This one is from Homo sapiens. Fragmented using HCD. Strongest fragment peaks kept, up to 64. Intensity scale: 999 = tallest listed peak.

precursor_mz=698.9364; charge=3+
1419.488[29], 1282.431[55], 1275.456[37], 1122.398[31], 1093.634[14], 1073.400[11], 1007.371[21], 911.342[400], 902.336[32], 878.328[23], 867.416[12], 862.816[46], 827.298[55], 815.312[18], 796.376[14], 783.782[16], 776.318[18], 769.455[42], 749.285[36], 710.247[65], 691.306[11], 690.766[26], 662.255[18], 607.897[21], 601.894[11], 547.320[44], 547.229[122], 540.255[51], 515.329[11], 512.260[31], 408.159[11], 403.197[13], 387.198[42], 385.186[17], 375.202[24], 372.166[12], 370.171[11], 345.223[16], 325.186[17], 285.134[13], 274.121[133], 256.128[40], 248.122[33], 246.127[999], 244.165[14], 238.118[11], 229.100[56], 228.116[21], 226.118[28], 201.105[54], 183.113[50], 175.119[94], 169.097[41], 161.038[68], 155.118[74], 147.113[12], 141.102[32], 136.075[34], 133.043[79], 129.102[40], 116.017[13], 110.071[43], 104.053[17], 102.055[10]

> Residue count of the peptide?
Length: 17 residues.

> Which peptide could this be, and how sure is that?
C[+57.0215]IPASFHC[+57.0215]DEESDC[+57.0215]PDR
Reliability: almost certain, 99%
Alternatives: none

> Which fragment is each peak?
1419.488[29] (y11), 1282.431[55] (y10), 1275.456[37] (n/a), 1122.398[31] (y9), 1093.634[14] (n/a), 1073.400[11] (n/a), 1007.371[21] (y8), 911.342[400] (y15^2+), 902.336[32] (y15-H2O^2+), 878.328[23] (y7), 867.416[12] (n/a), 862.816[46] (y14^2+), 827.298[55] (y13^2+), 815.312[18] (n/a), 796.376[14] (n/a), 783.782[16] (y12^2+), 776.318[18] (n/a), 769.455[42] (n/a), 749.285[36] (y6), 710.247[65] (y11^2+), 691.306[11] (n/a), 690.766[26] (n/a), 662.255[18] (y5), 607.897[21] (y15^3+), 601.894[11] (n/a), 547.320[44] (n/a), 547.229[122] (y4), 540.255[51] (internal PASFH), 515.329[11] (n/a), 512.260[31] (n/a), 408.159[11] (n/a), 403.197[13] (internal PASF), 387.198[42] (y3), 385.186[17] (n/a), 375.202[24] (n/a), 372.166[12] (internal SFH), 370.171[11] (y3-NH3), 345.223[16] (n/a), 325.186[17] (n/a), 285.134[13] (internal FH), 274.121[133] (b2), 256.128[40] (internal PAS), 248.122[33] (n/a), 246.127[999] (a2), 244.165[14] (n/a), 238.118[11] (internal PAS-H2O), 229.100[56] (n/a), 228.116[21] (n/a), 226.118[28] (n/a), 201.105[54] (n/a), 183.113[50] (n/a), 175.119[94] (y1), 169.097[41] (internal PA), 161.038[68] (n/a), 155.118[74] (n/a), 147.113[12] (n/a), 141.102[32] (internal PA-CO), 136.075[34] (n/a), 133.043[79] (a1), 129.102[40] (n/a), 116.017[13] (n/a), 110.071[43] (imm H), 104.053[17] (n/a), 102.055[10] (imm E)